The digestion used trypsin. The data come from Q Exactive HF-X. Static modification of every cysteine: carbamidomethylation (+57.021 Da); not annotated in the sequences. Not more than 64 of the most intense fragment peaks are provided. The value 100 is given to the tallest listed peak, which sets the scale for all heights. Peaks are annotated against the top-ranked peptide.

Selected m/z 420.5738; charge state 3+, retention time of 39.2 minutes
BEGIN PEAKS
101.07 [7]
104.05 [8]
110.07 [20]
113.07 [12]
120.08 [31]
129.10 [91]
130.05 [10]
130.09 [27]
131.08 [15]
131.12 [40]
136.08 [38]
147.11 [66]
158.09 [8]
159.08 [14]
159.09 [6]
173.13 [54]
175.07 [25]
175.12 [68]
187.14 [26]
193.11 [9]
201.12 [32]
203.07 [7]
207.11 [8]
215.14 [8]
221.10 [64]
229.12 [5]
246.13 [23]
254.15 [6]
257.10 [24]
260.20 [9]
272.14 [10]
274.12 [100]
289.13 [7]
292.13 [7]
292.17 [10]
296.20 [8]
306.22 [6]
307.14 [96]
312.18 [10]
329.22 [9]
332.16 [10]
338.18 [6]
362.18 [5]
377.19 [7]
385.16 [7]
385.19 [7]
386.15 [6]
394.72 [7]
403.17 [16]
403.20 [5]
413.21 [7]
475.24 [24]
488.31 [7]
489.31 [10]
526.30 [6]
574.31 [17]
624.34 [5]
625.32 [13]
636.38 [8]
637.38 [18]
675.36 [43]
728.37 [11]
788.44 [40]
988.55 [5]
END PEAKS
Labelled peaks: imm(H) 110.07, a2 131.08, imm(Y) 136.08, y1-NH3 158.09, b2 159.08, y1 175.12, b3-H2O 254.15, y2 312.18, y5++ 338.18, y6++ 394.72, y3 475.24, y4 574.31, y5 675.36, y6 788.44, y8 988.55
Best hit: GTISILTVYHR (confidence 99%)
Elemental formula: C57H94N16O16; Calculated monoisotopic mass: 1258.7034 Da; Bonds covered: 8 of 10; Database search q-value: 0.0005